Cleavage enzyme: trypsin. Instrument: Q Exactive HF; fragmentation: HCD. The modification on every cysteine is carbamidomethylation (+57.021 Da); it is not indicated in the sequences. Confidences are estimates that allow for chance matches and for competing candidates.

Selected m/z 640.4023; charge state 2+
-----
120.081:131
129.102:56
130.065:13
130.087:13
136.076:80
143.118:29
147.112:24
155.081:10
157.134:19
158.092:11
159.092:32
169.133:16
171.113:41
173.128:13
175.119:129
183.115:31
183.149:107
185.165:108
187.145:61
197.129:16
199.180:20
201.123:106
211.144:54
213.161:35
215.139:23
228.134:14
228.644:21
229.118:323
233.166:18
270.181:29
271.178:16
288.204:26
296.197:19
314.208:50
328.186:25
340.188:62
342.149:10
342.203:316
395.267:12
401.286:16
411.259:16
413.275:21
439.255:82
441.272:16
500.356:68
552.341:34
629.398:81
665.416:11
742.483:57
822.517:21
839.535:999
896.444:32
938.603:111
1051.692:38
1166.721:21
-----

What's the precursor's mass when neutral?
1278.790 Da. Working: subtract the proton mass 1.00728 from the m/z, then multiply by 2.

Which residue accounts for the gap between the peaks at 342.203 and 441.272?
A difference of 99.069 is observed; it matches valine (V), residue mass 99.068.

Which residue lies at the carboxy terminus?
R, arginine.

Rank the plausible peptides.
LDIVPLEVIIR, high

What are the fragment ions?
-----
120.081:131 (?)
129.102:56 (?)
130.065:13 (?)
130.087:13 (?)
136.076:80 (?)
143.118:29 (?)
147.112:24 (?)
155.081:10 (?)
157.134:19 (?)
158.092:11 (y1-NH3)
159.092:32 (?)
169.133:16 (internal-VP-CO)
171.113:41 (?)
173.128:13 (?)
175.119:129 (y1)
183.115:31 (?)
183.149:107 (internal-PL-CO)
185.165:108 (internal-IV-CO)
187.145:61 (?)
197.129:16 (internal-VP)
199.180:20 (?)
201.123:106 (a2)
211.144:54 (internal-PL)
213.161:35 (internal-IV)
215.139:23 (?)
228.134:14 (?)
228.644:21 (?)
229.118:323 (b2)
233.166:18 (?)
270.181:29 (?)
271.178:16 (y2-NH3)
288.204:26 (y2)
296.197:19 (?)
314.208:50 (a3)
328.186:25 (internal-DIV)
340.188:62 (internal-PLE)
342.149:10 (?)
342.203:316 (b3)
395.267:12 (?)
401.286:16 (y3)
411.259:16 (?)
413.275:21 (a4)
439.255:82 (internal-VPLE)
441.272:16 (b4)
500.356:68 (y4)
552.341:34 (internal-PLEVI)
629.398:81 (y5)
665.416:11 (?)
742.483:57 (y6)
822.517:21 (y7-NH3)
839.535:999 (y7)
896.444:32 (?)
938.603:111 (y8)
1051.692:38 (y9)
1166.721:21 (y10)
-----